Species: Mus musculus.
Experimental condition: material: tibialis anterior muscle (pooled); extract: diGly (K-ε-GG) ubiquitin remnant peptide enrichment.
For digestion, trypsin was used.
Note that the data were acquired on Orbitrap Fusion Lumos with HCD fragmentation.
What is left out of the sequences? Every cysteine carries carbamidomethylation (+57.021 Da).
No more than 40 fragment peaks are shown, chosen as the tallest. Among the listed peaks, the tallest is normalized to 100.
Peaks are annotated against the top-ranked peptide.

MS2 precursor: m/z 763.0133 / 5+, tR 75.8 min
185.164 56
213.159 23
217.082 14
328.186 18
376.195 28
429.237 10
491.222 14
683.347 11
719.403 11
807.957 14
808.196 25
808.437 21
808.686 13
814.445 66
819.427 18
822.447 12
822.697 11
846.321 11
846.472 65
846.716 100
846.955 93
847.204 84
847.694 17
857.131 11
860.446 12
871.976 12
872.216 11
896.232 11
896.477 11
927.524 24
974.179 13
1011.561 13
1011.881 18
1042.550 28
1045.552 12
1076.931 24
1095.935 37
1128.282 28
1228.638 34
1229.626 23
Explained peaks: 814.445 y8; 185.164 a2; 1095.935 y30+++; 1228.638 y11; 1128.282 y31+++; 376.195 y4; 1042.550 y10; 927.524 y9; 1076.931 y29+++; 213.159 b2; 328.186 b3; 491.222 y5; 1011.561 y27+++; 683.347 y12++; 429.237 b4
Leading candidate: VLDTPGPVLNLRPTDITKDSVTLHWDLPLIDGGSR
How sure: fairly high, 90%
Competing matches: none close
Mods: none
Formula: C170H276N46O53
Calculated mass: 3810.0316 Da
Mass error: -0.4 ppm
Share of listed intensity explained: 39%
Source protein: Titin (Ttn, A2ASS6)